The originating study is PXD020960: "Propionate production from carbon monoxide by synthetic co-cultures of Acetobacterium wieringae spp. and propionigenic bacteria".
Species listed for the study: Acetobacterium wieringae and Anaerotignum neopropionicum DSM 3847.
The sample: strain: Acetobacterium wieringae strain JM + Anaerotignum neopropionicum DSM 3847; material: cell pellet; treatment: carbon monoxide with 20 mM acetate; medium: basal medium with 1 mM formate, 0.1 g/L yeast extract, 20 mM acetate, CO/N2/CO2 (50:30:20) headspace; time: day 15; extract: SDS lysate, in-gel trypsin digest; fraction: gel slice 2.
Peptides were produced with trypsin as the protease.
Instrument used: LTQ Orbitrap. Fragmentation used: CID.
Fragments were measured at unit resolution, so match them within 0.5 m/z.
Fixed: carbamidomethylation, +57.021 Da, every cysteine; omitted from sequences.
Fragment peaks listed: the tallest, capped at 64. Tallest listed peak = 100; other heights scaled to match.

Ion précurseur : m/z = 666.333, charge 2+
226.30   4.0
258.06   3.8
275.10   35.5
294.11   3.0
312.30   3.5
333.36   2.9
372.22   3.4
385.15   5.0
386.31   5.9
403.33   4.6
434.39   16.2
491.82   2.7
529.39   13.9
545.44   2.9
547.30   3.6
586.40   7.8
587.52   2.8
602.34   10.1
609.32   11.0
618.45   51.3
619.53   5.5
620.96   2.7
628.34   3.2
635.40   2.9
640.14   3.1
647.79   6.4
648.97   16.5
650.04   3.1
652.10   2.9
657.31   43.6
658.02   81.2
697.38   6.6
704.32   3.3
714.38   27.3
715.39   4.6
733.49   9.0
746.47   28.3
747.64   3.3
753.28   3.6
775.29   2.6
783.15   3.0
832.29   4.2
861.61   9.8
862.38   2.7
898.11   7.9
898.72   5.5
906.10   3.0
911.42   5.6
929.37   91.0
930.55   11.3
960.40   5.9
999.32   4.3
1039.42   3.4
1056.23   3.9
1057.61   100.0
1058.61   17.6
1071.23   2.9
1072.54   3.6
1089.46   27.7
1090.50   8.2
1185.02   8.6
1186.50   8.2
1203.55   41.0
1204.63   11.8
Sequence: KNCPVDAITGEK
How sure: very strong
Could also be: n/a
Modified residues: only the fixed ones; Matched intensity: 51%; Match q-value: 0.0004; Protein match: NADH-quinone oxidoreductase subunit NuoF (FXB42_01830, A0A5D0WX77); Position in protein: 543-554; Taxon: Acetobacterium wieringae; Precursor neutral mass: 1330.651 Da; Order not shown by the fragments: P4-V5, G10-K12
Explained peaks:
333.36 y3
434.39 y4
547.30 y5
618.45 y6
733.49 y7
929.37 y9
1089.46 y10
545.44 y10++
1203.55 y11
602.34 y11++
403.33 b3
714.38 b6
999.32 b9
258.06 y2-H2O
529.39 y5-H2O
911.42 y9-H2O
1072.54 y10-NH3
1186.50 y11-NH3
226.30 b2-NH3
385.15 b3-H2O
386.31 b3-NH3
697.38 b6-NH3
1039.42 b10-NH3
657.31 p-H2O++
619.53 y6 isotope
930.55 y9 isotope
1090.50 y10 isotope
1204.63 y11 isotope